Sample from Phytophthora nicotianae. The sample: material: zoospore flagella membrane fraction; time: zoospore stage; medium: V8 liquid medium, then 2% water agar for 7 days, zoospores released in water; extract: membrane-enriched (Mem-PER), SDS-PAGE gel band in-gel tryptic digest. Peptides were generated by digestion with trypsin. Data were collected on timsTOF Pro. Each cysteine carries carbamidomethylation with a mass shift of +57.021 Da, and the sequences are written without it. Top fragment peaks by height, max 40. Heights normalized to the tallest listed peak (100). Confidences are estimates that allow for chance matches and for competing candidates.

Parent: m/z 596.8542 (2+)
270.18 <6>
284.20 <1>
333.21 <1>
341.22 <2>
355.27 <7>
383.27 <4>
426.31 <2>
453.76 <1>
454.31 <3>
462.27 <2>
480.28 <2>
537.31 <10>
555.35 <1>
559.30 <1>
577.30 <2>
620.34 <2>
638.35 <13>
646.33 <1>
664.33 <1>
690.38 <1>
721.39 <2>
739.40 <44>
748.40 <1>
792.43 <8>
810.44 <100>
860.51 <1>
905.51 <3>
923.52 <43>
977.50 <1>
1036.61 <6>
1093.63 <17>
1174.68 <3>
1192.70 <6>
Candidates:
1. VGLIATTGFVSK	secure
PTMs: none
Formula: C55H93N13O16
Error: +6.3 ppm
Intensity explained: 94%
Cleavages seen: 9 of 11
Order not fixed by the main ion series: V10-K12
Assignments:
- y8, 810.44
- y7, 739.40
- y9, 923.52
- y11, 1093.63
- y6, 638.35
- y5, 537.31
- y8-H2O, 792.43
- a4, 355.27
- y10, 1036.61
- p, 1192.70
- b3, 270.18
- b4, 383.27
- y9-H2O, 905.51
- b5, 454.31
- a5, 426.31
- y9++, 462.27
- y6-H2O, 620.34
- y4, 480.28
- y7-H2O, 721.39
- y3, 333.21
- b6, 555.35